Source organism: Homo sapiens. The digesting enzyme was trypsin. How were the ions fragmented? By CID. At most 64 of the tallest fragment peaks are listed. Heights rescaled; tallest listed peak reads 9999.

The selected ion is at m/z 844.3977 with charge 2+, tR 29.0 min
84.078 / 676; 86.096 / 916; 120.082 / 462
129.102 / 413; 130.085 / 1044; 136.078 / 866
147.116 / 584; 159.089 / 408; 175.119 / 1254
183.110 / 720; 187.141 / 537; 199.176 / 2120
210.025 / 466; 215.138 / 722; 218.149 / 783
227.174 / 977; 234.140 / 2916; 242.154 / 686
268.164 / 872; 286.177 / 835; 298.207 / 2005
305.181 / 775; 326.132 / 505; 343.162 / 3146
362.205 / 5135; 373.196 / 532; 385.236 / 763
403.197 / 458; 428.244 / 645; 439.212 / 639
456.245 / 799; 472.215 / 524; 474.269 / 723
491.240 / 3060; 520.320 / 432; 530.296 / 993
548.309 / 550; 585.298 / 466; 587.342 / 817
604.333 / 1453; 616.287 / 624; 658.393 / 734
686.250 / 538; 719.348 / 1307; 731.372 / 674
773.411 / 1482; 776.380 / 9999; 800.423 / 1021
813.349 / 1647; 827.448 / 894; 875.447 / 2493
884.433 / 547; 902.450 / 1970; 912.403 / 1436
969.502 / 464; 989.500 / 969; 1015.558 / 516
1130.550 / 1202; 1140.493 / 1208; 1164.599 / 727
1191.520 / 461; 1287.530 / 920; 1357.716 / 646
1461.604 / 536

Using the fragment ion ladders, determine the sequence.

Precursor m/z = 844.3977, charge = 2+, neutral mass = 1686.781 Da.

Stepping through the y ions from the C-terminus, beginning from water plus a proton (19.018):
y1 147.116: +128.098 = K
y2 234.140: +87.024 = S
y3 305.181: +71.041 = A
y4 362.205: +57.024 = G
y5 491.240: +129.035 = E
y6 604.333: +113.093 = L/I
y7 719.348: +115.015 = D
y8 776.380: +57.032 = G
y9 875.447: +99.067 = V
y10 989.500: +114.053 = N
y11 1140.493: +150.993 = C(+47.98)
From the end of the y ladder to the whole peptide (MH+): 547.30 = a stretch of undetermined residues

The b series is read from the N-terminus and starts from a proton (1.007):
b2 227.174: +226.167 = maybe L/I + L/I
b3 298.207: +71.033 = A
b5 548.309: +250.102 = a mass that would fit S + Y
b? 813.349: +265.040 = a stretch of undetermined residues
b? 912.403: +99.054 = V

From these steps alone: (226.167 Da)A(250.102 Da)C[+47.9847]NVGDLEGASK. Each L may be isoleucine.

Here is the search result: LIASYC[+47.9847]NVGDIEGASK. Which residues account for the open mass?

LI accounts for the 226.167 gap (calc. 226.168).
SY accounts for the 250.102 gap (calc. 250.095).
The peptide's calculated mass is 1686.777 Da.

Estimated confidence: 90%
Matched peaks:
mz,ion
86.096,immonium L/I
129.102,y1-H2O
130.085,y1-NH3
136.078,immonium Y
147.116,y1
227.174,b2
234.140,y2
298.207,b3
305.181,y3
362.205,y4
491.240,y5
530.296,b5-H2O
548.309,b5
604.333,y6
719.348,y7
776.380,y8
813.349,b7
875.447,y9
912.403,b8
989.500,y10
1140.493,y11
1461.604,y14